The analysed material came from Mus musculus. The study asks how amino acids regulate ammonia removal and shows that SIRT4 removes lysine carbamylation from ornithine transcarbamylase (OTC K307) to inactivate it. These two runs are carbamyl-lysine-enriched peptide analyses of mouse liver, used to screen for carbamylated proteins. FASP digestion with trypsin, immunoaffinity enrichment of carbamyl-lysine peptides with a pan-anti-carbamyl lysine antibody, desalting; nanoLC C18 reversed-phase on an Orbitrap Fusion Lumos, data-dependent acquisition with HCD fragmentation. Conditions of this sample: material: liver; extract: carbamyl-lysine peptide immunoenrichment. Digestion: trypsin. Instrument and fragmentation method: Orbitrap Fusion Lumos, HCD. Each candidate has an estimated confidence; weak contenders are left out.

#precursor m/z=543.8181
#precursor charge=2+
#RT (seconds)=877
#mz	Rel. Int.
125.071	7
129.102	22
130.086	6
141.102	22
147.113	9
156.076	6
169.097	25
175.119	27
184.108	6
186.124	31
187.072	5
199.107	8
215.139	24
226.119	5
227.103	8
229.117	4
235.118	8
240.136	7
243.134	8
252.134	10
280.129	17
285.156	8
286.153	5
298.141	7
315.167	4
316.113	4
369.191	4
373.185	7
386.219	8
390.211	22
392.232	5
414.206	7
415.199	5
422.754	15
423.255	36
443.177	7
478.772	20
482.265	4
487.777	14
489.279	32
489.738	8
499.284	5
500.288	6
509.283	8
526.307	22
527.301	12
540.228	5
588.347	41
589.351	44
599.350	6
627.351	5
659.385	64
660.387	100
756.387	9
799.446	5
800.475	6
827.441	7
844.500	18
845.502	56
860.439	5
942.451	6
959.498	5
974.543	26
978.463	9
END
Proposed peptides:
* IEK[Carbamidomethyl]AVVSQR (very likely)
Mass error: +2.2 ppm | Protein: Endoplasmin (Hsp90b1, P08113) | Residues: 631-639 | Species: Mus musculus | Neutral mass: 1085.622 Da
Labelled peaks:
- y1, 175.119
- y3, 390.211
- y4, 489.279
- y5, 588.347
- y6, 659.385
- y7, 844.500
- y7^2+, 422.754
- b2, 243.134
- b4, 499.284
- y2-NH3, 286.153
- y3-NH3, 373.185
- b4-NH3, 482.265
- a2, 215.139
- int(VSQ), 315.167